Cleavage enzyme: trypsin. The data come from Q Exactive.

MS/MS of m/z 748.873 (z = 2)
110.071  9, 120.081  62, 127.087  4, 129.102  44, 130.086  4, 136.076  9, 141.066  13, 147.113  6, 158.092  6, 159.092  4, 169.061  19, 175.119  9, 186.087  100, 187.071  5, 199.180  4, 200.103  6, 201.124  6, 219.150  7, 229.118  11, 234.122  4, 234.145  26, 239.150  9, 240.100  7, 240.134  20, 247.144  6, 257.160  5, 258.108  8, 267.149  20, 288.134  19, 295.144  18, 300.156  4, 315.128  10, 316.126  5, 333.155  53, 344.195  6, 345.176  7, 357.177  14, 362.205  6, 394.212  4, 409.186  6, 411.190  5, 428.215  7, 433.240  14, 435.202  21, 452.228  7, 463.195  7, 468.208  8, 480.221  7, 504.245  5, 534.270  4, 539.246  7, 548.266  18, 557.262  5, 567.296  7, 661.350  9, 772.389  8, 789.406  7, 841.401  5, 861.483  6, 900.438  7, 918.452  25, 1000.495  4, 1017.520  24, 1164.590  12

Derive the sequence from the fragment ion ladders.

Precursor (2+) at m/z 748.873: neutral mass 1495.731 Da.

y ions: C-terminus first, starting mass water plus a proton (19.018):
y2 234.145: +215.127 = a gap that may be K + S (this step gives no order)
y3 362.205: +128.060 = Q
y4 433.240: +71.035 = A
y5 548.266: +115.026 = D
y6 661.350: +113.084 = L/I
y7 789.406: +128.056 = Q
y8 918.452: +129.046 = E
y9 1017.520: +99.068 = V
y10 1164.590: +147.070 = F
The last y ion falls 332.15 short of MH+, which corresponds to a stretch that the mass alone does not identify

Here is the b series, read from the N-terminus and starting from a proton (1.007):
b2 186.087: +185.080 = a gap that may be A + N, or G + Q (this step gives no order)
b3 333.155: +147.068 = F
b4 480.221: +147.066 = F

Partial sequence: [185.080 Da]FFVEQLDAQ[215.127 Da]. Each L may be isoleucine.

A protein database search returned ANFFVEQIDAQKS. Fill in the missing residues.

185.080: AN, 185.080 by calculation
215.127: KS, 215.127 by calculation
Its calculated mass is 1495.731 Da, and the precursor gives 1495.731.

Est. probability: 0.99
Fragment ions: 120.08 [imm(F)], 158.09 [a(2)], 169.06 [b(2)-NH3], 186.09 [b(2)], 187.07 [internal DA], 200.10 [internal AQ], 201.12 [internal VE-CO], 219.15 [internal FV-CO], 229.12 [internal VE], 234.15 [y(2)], 240.10 [internal EQ-H2O], 247.14 [internal FV], 257.16 [internal QK], 258.11 [internal EQ], 267.15 [internal FF-CO], 295.14 [internal FF], 300.16 [internal IDA], 315.13 [internal DAQ], 316.13 [b(3)-NH3], 333.16 [b(3)], 344.20 [y(3)-H2O], 345.18 [y(3)-NH3], 357.18 [internal VEQ], 362.21 [y(3)], 394.21 [internal FFV], 409.19 [internal NFF], 428.22 [internal QIDA], 433.24 [y(4)], 452.23 [a(4)], 463.20 [b(4)-NH3], 480.22 [b(4)], 504.25 [internal FVEQ], 548.27 [y(5)], 661.35 [y(6)], 772.39 [y(7)-NH3], 789.41 [y(7)], 900.44 [y(8)-H2O], 918.45 [y(8)], 1000.50 [y(9)-NH3], 1017.52 [y(9)], 1164.59 [y(10)]